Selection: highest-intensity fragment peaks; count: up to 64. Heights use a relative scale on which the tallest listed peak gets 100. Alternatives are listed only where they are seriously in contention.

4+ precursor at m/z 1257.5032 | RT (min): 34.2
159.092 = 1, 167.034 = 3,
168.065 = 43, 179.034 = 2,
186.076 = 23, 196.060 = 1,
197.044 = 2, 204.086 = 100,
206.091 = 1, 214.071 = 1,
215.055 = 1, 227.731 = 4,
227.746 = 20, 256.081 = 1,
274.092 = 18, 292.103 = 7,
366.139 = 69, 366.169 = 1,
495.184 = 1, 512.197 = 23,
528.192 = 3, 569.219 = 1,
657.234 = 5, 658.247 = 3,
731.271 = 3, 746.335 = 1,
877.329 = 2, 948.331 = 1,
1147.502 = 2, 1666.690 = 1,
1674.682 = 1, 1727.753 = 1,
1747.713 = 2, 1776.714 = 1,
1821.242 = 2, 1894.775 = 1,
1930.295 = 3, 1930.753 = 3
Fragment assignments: no assignments
Call: unknown

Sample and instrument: The protein sample was treated with trypsin for digestion. How were the ions fragmented? By HCD.